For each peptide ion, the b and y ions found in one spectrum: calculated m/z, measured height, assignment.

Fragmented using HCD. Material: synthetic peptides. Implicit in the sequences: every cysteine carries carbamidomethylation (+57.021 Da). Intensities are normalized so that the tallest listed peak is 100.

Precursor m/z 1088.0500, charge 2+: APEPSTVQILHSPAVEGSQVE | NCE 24
148.060:2%[y1]  169.097:3%[b2]  247.129:2%[y2]  298.140:9%[b3]  375.187:8%[y3]
462.219:1%[y4]  482.225:2%[b5]  519.241:8%[y5]  583.272:2%[b6]  648.284:20%[y6]
682.341:9%[b7]  683.354:2%[y13²⁺]  747.352:6%[y7]  764.412:5%[b15²⁺]  810.399:5%[b8]
828.933:14%[b16²⁺]  857.444:5%[b17²⁺]  900.960:9%[b18²⁺]  915.442:16%[y9]  923.483:9%[b9]
939.484:45%[y18²⁺]  964.989:57%[b19²⁺]  1002.474:11%[y10]  1004.005:8%[y19²⁺]  1014.523:100%[b20²⁺]
1036.567:11%[b10]  1052.531:9%[y20²⁺]  1139.533:10%[y11]  1173.626:13%[b11]  1252.617:8%[y12]
1260.658:16%[b12]  1365.701:5%[y13]  1428.748:5%[b14]  1493.759:5%[y14]  1527.817:13%[b15]
1592.828:2%[y15]  1656.859:7%[b16]  1693.875:1%[y16]  1877.960:2%[y18]

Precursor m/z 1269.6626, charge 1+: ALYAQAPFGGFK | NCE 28
348.192:3%[b3]  408.224:5%[y4]  419.229:5%[b4]  547.287:4%[b5]  618.325:11%[b6]
652.345:100%[y6]  723.382:32%[y7]  851.441:10%[y8]  922.478:11%[y9]  976.489:5%[b10]
1085.542:9%[y10]  1123.557:5%[b11]

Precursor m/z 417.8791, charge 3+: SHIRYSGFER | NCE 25
175.119:5%[y1]  225.098:25%[b2]  247.645:3%[b4²⁺]  304.162:1%[y2]  329.177:2%[b5²⁺]
338.182:2%[b3]  372.693:2%[b6²⁺]  451.230:2%[y3]  457.728:12%[y7²⁺]  508.251:6%[y4]
514.270:100%[y8²⁺]  539.259:2%[b9²⁺]  582.799:6%[y9²⁺]  595.283:3%[y5]  758.347:3%[y6]

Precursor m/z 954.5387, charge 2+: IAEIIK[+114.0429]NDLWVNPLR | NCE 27
175.119:15%[y1]  185.128:14%[b2]  288.203:5%[y2]  314.171:68%[b3]  385.256:62%[y3]
427.255:68%[b4]  499.299:76%[y4]  540.339:16%[b5]  598.367:42%[y5]  684.873:18%[y10²⁺]
741.415:30%[y11²⁺]  782.477:30%[b6]  784.446:61%[y6]  797.957:22%[y12²⁺]  862.478:18%[y13²⁺]
896.520:10%[b7]  897.531:62%[y7]  897.997:30%[y14²⁺]  1011.547:11%[b8]  1012.557:36%[y8]
1124.631:16%[b9]  1126.600:100%[y9]  1310.710:10%[b10]  1368.738:94%[y10]  1409.779:21%[b11]
1481.822:44%[y11]  1523.822:12%[b12]  1594.906:9%[y12]

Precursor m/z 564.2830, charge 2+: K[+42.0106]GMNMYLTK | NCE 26
147.113:32%[y1]  228.134:48%[b2]  248.160:66%[y2]  359.175:31%[b3]  361.245:36%[y3]
473.218:14%[b4]  491.230:1%[b8²⁺]  524.308:32%[y4]  604.258:19%[b5]  655.348:22%[y5]
767.321:16%[b6]  769.391:49%[y6]  880.406:14%[b7]  900.432:60%[y7]  957.453:100%[y8]
981.453:6%[b8]

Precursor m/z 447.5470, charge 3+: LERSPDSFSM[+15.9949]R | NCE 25
175.119:5%[y1]  205.097:6%[y3²⁺]  243.134:8%[b2]  243.637:3%[b4²⁺]  278.631:16%[y4²⁺]
292.164:6%[b5²⁺]  322.154:15%[y2]  349.677:39%[b6²⁺]  393.193:19%[b7²⁺]  399.235:4%[b3]
409.186:100%[y3]  428.187:4%[y7²⁺]  466.727:6%[b8²⁺]  486.267:13%[b4]  549.753:32%[y9²⁺]
556.255:34%[y4]  614.275:62%[y10²⁺]  643.287:33%[y5]  698.347:30%[b6]  758.314:7%[y6]
785.379:34%[b7]  932.447:3%[b8]

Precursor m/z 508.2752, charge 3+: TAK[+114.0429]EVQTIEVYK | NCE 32
147.113:38%[y1]  173.092:39%[b2]  272.640:5%[b4²⁺]  310.176:75%[y2]  322.174:8%[b5²⁺]
409.245:38%[y3]  415.230:16%[b3]  538.287:81%[y4]  544.273:33%[b4]  643.341:30%[b5]
651.371:47%[y5]  752.419:100%[y6]  771.400:7%[b6]  880.477:17%[y7]  979.546:15%[y8]
1108.589:6%[y9]

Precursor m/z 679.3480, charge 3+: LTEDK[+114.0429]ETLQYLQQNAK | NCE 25
147.113:7%[y1]  215.139:45%[b2]  218.150:6%[y2]  294.659:3%[y5²⁺]  332.193:15%[y3]
344.182:3%[b3]  351.201:9%[y6²⁺]  415.698:1%[b6²⁺]  432.732:13%[y7²⁺]  459.209:5%[b4]
460.251:26%[y4]  466.222:7%[b7²⁺]  496.762:12%[y8²⁺]  522.764:11%[b8²⁺]  553.304:4%[y9²⁺]
586.793:17%[b9²⁺]  588.310:71%[y5]  603.828:2%[y10²⁺]  668.325:13%[b10²⁺]  701.394:78%[y6]
724.867:3%[b11²⁺]  789.418:9%[y12²⁺]  830.389:16%[b6]  846.931:13%[y13²⁺]  864.457:100%[y7]
911.453:35%[y14²⁺]  931.437:23%[b7]  945.466:2%[b15²⁺]  961.976:28%[y15²⁺]  992.516:41%[y8]
1044.521:17%[b8]  1105.600:7%[y9]  1172.579:11%[b9]  1206.648:6%[y10]  1335.690:9%[y11]
1448.727:1%[b11]

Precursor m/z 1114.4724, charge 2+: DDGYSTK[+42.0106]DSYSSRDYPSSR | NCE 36
175.119:21%[y1]  231.061:11%[b2]  288.083:21%[b3]  349.183:3%[y3]  446.236:30%[y4]
451.146:3%[b4]  609.299:100%[y5]  652.797:97%[y11²⁺]  710.310:5%[y12²⁺]  724.326:12%[y6]
795.363:7%[y13²⁺]  999.445:73%[y17²⁺]  1056.959:21%[y18²⁺]  1304.587:3%[y11]  1504.619:3%[b13]
1619.646:11%[b14]

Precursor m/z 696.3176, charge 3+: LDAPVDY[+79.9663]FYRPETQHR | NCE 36
175.119:37%[y1]  229.118:67%[b2]  300.155:8%[b3]  384.193:1%[y6²⁺]  440.236:2%[y3]
462.244:8%[y7²⁺]  541.284:12%[y4]  543.776:11%[y8²⁺]  617.310:14%[y9²⁺]  738.825:56%[y10²⁺]
767.379:41%[y6]  796.338:100%[y11²⁺]  845.872:85%[y12²⁺]  894.399:70%[y13²⁺]  923.481:1%[y7]
929.917:27%[y14²⁺]  987.431:15%[y15²⁺]

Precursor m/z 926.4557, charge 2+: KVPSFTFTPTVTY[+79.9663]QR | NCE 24
228.171:2%[b2]  546.207:1%[y3]  559.324:1%[b5]  647.255:4%[y4]  660.372:1%[b6]
807.440:2%[b7]  812.874:100%[y13²⁺]  862.408:13%[y14²⁺]  908.488:9%[b8]  944.424:23%[y7]
1045.471:11%[y8]  1192.540:6%[y9]  1205.656:1%[b11]  1293.588:5%[y10]  1440.656:1%[y11]
1624.741:6%[y13]